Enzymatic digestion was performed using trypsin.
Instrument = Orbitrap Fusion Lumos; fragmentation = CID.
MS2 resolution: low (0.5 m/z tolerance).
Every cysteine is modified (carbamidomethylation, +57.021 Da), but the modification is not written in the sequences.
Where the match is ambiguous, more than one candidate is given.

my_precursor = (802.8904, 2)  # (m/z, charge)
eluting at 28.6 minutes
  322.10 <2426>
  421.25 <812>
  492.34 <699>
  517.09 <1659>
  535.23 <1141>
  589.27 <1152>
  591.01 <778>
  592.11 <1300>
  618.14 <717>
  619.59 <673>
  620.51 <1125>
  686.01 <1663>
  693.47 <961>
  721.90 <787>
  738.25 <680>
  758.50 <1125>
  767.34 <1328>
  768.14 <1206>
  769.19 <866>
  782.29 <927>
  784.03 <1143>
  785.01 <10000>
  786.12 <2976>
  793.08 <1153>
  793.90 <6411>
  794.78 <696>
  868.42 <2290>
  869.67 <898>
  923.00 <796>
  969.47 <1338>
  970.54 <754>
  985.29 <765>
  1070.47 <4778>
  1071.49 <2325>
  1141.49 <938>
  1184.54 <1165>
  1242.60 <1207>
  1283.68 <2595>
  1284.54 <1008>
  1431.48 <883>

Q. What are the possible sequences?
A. SFQTATTTM(ox)QAVFR
Estimated confidence: firm, 99%

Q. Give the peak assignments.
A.
  322.10 y2
  421.25 y3
  492.34 y4
  517.09 b5-H2O
  535.23 b5
  618.14 b6-H2O
  620.51 y5
  686.01 y12++
  767.34 y6
  793.90 precursor-H2O++
  868.42 y7
  969.47 y8
  970.54 y8 isotope
  985.29 b9
  1070.47 y9
  1071.49 y9 isotope
  1141.49 y10
  1184.54 b11
  1242.60 y11
  1283.68 b12
  1284.54 b12 isotope

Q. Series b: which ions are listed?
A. b5, b9, b11 and b12.